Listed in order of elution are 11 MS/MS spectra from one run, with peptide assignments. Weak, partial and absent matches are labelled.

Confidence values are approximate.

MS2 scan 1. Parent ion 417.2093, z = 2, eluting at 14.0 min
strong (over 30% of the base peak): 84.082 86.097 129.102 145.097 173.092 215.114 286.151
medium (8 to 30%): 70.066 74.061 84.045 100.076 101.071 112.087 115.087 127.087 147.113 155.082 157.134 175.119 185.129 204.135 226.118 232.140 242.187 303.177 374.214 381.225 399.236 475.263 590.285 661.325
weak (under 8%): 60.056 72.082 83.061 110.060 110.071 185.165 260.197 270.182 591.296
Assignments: [(175.119, "y1"), (303.177, "y2"), (374.214, "y3"), (475.263, "y4"), (590.285, "y5"), (661.325, "y6"), (173.092, "b2"), (286.151, "y2-NH3"), (155.082, "b2-H2O"), (226.118, "b3-H2O"), (145.097, "a2"), (74.061, "imm. T"), (84.045, "imm. Q-NH3"), (101.071, "imm. Q"), (112.087, "imm. R-NH3")]
Possible sequences:
  ATADTAQR | 99%
Elemental formula: C32H56N12O14
Matched intensity: 38%
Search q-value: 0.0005
Order taken from the database: A1-T2

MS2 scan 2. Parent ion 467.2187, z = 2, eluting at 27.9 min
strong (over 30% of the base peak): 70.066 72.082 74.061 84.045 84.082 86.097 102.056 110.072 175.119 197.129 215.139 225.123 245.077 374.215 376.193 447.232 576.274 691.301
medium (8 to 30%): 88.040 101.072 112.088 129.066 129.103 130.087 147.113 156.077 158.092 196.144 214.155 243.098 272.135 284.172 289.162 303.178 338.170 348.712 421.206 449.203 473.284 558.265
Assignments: [(175.119, "y1"), (289.162, "y2"), (376.193, "y3"), (447.232, "y4"), (576.274, "y5"), (691.301, "y6"), (158.092, "y1-NH3"), (272.135, "y2-NH3"), (558.265, "y5-H2O"), (225.123, "b2-H2O"), (102.056, "a1"), (215.139, "a2"), (245.077, "int DE"), (84.045, "imm. E-H2O"), (86.097, "imm. L/I"), (88.040, "imm. D"), (112.088, "imm. R-NH3")]
Possible sequences:
  ELDEASNR | 99%
Elemental formula: C36H60N12O17
Matched intensity: 50%
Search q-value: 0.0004
Order taken from the database: E1-L2

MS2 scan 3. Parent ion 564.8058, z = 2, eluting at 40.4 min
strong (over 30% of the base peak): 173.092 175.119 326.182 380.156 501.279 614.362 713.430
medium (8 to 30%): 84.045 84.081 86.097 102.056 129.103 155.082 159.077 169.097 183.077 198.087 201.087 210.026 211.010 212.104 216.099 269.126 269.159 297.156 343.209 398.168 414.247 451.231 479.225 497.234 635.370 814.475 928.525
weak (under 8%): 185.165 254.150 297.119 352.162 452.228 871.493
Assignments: [(175.119, "y1"), (343.209, "y3"), (414.247, "y4"), (501.279, "y5"), (614.362, "y6"), (713.430, "y7"), (814.475, "y8"), (871.493, "y9"), (928.525, "y10"), (201.087, "b2"), (326.182, "y3-NH3"), (183.077, "b2-H2O"), (297.119, "b4-H2O"), (398.168, "b5-H2O"), (497.234, "b6-H2O"), (102.056, "a1"), (173.092, "a2"), (159.077, "int GT"), (169.097, "int AP"), (198.087, "int GGT-H2O"), (216.099, "int GGT"), (84.045, "imm. E-H2O"), (86.097, "imm. L/I")]
Possible sequences:
  EAGGTVISAPAR | 99%
Elemental formula: C47H81N15O17
Matched intensity: 72%
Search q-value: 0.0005
Order taken from the database: E1-A2, P10-A11

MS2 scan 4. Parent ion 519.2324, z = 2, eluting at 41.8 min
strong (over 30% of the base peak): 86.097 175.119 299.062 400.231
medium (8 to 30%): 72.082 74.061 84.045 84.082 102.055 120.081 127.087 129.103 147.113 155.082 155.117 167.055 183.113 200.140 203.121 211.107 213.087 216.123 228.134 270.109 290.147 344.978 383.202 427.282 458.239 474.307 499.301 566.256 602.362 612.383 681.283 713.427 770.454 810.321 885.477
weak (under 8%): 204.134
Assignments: [(175.119, "y1"), (290.147, "y2"), (566.256, "y4"), (681.283, "y5"), (810.321, "y6"), (228.134, "b2"), (211.107, "b2-NH3"), (200.140, "a2"), (84.045, "imm. E-H2O"), (86.097, "imm. L/I"), (102.055, "imm. E"), (120.081, "imm. F")]
Possible sequences:
  LNEDFEDR | 99%
Elemental formula: C43H64N12O18
Matched intensity: 34%
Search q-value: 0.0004
Order taken from the database: L1-N2, F5-E6

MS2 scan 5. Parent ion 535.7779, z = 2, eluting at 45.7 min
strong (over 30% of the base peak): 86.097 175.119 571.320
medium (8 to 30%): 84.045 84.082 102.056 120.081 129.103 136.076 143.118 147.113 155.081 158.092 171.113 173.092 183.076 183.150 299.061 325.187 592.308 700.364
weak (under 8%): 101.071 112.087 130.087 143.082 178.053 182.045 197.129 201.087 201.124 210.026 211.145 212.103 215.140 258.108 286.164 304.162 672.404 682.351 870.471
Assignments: [(175.119, "y1"), (571.320, "y5"), (286.164, "y5++"), (700.364, "y6"), (870.471, "y8"), (201.087, "b2"), (258.108, "b3"), (158.092, "y1-NH3"), (682.351, "y6-H2O"), (183.076, "b2-H2O"), (102.056, "a1"), (173.092, "a2"), (143.118, "int GL-CO"), (171.113, "int GL"), (183.150, "int PL-CO"), (211.145, "int PL"), (84.045, "imm. E-H2O"), (86.097, "imm. L/I"), (112.087, "imm. R-NH3")]
Possible sequences:
  EAGLEPLADR | 99%
Elemental formula: C45H75N13O17
Matched intensity: 64%
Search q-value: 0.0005
Order taken from the database: E1-A2, P6-D9

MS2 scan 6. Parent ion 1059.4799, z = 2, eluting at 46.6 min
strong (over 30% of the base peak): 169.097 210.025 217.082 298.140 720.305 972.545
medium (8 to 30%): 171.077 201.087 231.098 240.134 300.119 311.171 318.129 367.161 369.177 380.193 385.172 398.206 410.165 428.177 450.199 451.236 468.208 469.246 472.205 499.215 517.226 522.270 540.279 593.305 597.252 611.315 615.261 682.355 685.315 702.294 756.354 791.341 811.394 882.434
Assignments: [(720.305, "y7"), (791.341, "y8"), (517.226, "b6"), (685.315, "b8"), (756.354, "b9"), (217.082, "y2-H2O"), (318.129, "y3-H2O"), (702.294, "y7-H2O"), (428.177, "b5-H2O"), (499.215, "b6-H2O"), (240.134, "int APA"), (298.140, "int EAP"), (311.171, "int APAA"), (369.177, "int AEAP"), (385.172, "int PAES"), (398.206, "int PAAGT"), (615.261, "int PAESTE")]
Possible sequences:
  AATSDAPAAGTAAAAEAPAESTES | 60%

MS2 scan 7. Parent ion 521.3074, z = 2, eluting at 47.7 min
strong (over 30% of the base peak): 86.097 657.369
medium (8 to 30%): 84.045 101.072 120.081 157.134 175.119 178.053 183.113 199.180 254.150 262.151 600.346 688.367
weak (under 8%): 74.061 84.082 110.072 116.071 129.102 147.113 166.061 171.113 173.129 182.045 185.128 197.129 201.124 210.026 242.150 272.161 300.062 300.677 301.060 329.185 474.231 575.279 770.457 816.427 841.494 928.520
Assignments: [(175.119, "y1"), (272.161, "b3"), (770.457, "b6"), (197.129, "b2-H2O"), (254.150, "b3-H2O"), (74.061, "a1"), (86.097, "imm. L/I")]
Possible sequences:
  TIGWRRPR | 90%
Elemental formula: C46H76N18O10
Matched intensity: 35%
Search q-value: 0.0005
Order taken from the database: T1-G3, W4-R6

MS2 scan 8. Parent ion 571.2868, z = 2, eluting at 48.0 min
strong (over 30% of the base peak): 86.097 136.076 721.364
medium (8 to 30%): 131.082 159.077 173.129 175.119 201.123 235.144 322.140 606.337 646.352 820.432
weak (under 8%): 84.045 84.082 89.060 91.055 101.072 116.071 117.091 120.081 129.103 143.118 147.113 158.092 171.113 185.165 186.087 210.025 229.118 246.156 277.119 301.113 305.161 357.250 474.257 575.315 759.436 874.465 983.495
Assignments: [(175.119, "y1"), (606.337, "y5"), (721.364, "y6"), (820.432, "y7"), (983.495, "y8"), (159.077, "b2"), (322.140, "b3"), (158.092, "y1-NH3"), (305.161, "y2-NH3"), (131.082, "a2"), (186.087, "int GQ"), (301.113, "int DGQ"), (84.045, "imm. Q-NH3"), (101.072, "imm. Q"), (120.081, "imm. F"), (136.076, "imm. Y")]
Possible sequences:
  SAYVDGQVFR | 99%
Elemental formula: C51H76N14O16
Matched intensity: 60%
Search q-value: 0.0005
Order taken from the database: S1-A2, G6-F9

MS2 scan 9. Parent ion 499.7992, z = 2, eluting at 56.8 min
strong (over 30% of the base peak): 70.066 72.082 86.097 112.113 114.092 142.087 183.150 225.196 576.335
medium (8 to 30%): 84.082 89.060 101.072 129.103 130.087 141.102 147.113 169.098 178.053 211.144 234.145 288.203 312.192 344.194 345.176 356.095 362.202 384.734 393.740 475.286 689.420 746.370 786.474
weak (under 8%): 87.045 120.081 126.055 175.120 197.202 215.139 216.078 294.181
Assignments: [(147.113, "y1"), (234.145, "y2"), (362.202, "y3"), (475.286, "y4"), (576.335, "y5"), (689.420, "y6"), (786.474, "y7"), (393.740, "y7++"), (142.087, "b1"), (129.103, "y1-H2O"), (130.087, "y1-NH3"), (344.194, "y3-H2O"), (345.176, "y3-NH3"), (384.734, "y7-H2O++"), (114.092, "a1"), (141.102, "int AP-CO"), (169.098, "int AP"), (183.150, "int PL-CO"), (211.144, "int PL"), (215.139, "int LT"), (294.181, "int PLT-H2O"), (312.192, "int PLT"), (70.066, "imm. P"), (72.082, "imm. V"), (84.082, "imm. K-NH3"), (86.097, "imm. L/I"), (101.072, "imm. Q")]
Possible sequences:
  (ac)-VAPLTLQSK | 99%
Elemental formula: C45H79N11O14
Matched intensity: 69%
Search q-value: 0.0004
Order taken from the database: none

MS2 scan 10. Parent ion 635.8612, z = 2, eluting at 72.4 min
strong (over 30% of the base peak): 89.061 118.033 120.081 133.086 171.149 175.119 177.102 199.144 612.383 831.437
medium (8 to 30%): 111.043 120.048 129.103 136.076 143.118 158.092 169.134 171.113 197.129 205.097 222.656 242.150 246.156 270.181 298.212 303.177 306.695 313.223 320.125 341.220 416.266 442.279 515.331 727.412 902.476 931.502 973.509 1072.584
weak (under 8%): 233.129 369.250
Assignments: [(175.119, "y1"), (442.279, "y4"), (831.437, "y7"), (902.476, "y8"), (973.509, "y9"), (1072.584, "y10"), (199.144, "b2"), (298.212, "b3"), (369.250, "b4"), (158.092, "y1-NH3"), (171.149, "a2"), (242.150, "int VAA"), (270.181, "int VVA"), (341.220, "int VVAA"), (136.076, "imm. Y")]
Possible sequences:
  VVVAAPYEGPLR | 99%
Elemental formula: C59H95N15O16
Matched intensity: 37%
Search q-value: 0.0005
Order taken from the database: P6-E8, G9-L11

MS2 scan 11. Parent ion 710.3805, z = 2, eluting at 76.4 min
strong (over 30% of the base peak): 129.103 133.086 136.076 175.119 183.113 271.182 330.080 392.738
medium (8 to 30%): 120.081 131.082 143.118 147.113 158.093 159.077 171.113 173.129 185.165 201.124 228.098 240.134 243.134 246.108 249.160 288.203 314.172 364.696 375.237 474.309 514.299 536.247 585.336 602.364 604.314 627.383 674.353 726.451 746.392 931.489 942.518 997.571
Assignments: [(175.119, "y1"), (288.203, "y2"), (514.299, "y4"), (627.383, "y5"), (726.451, "y6"), (159.077, "b2"), (246.108, "b3"), (158.093, "y1-NH3"), (997.571, "y9-CH4SO"), (228.098, "b3-H2O"), (131.082, "a2")]
Possible sequences:
  SASLSTM(ox)VLPELR | 99%
Elemental formula: C60H106N16O21S
Matched intensity: 23%
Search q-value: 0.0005
Order taken from the database: S1-A2, L4-M7, P10-E11

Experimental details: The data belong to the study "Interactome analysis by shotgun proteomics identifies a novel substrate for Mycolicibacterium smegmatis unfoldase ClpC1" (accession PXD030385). Species: Mycolicibacterium smegmatis MC2 155. Recorded for this sample: strain: MC2155; treatment: anti-FLAG co-immunoprecipitation. Protease: trypsin. Acquisition instrument: Q Exactive.